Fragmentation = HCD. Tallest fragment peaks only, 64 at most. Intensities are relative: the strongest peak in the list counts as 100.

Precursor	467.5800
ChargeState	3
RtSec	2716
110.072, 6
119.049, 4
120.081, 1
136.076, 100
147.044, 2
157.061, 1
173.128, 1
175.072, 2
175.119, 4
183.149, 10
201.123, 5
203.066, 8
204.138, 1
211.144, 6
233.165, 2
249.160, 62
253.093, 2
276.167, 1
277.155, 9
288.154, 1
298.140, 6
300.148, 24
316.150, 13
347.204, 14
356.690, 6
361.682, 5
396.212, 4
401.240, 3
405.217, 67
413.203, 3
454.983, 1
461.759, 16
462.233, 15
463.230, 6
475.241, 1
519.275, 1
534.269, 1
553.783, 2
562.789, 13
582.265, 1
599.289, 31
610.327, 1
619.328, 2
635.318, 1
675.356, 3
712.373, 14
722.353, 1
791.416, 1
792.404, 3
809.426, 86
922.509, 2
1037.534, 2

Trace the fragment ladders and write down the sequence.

With m/z 467.5800 and charge 3+, the precursor has a neutral mass of 1399.718 Da.

y series, C-terminal end first, starting from the mass of water plus a proton (19.018):
y1 175.119: +156.101 = R
y2 276.167: +101.048 = T
y3 347.204: +71.037 = A
y4 462.233: +115.029 = D
y5 599.289: +137.056 = H
y6 712.373: +113.084 = L/I
y7 809.426: +97.053 = P
y8 922.509: +113.083 = L/I
y9 1037.534: +115.025 = D
From the final y ion to the whole peptide (MH+): 363.19 = residues not identified by this step

Partial sequence: [363.19]DLPLHDATR. Read L as L or I.

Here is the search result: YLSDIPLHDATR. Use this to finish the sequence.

YLS accounts for the 363.19 gap (calc. 363.179).
Peptide mass: 1399.710 Da (calculated).

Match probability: 90%
Ions assigned: 175.119: y(1) | 276.167: y(2) | 347.204: y(3) | 462.233: y(4) | 599.289: y(5) | 300.148: y(5)++ | 712.373: y(6) | 356.690: y(6)++ | 809.426: y(7) | 405.217: y(7)++ | 922.509: y(8) | 461.759: y(8)++ | 1037.534: y(9) | 519.275: y(9)++ | 562.789: y(10)++ | 619.328: y(11)++ | 277.155: b(2) | 582.265: y(5)-NH3 | 791.416: y(7)-H2O | 792.404: y(7)-NH3 | 396.212: y(7)-H2O++ | 553.783: y(10)-H2O++ | 610.327: y(11)-H2O++ | 249.160: a(2) | 173.128: int LS-CO | 175.072: int SD-CO | 183.149: int IP-CO | 201.123: int LS | 203.066: int SD | 211.144: int IP | 253.093: int HD | 298.140: int LSD-H2O | 316.150: int LSD | 413.203: int SDIP | 463.230: int PLHD | 534.269: int PLHDA | 635.318: int PLHDAT | 110.072: imm. H | 136.076: imm. Y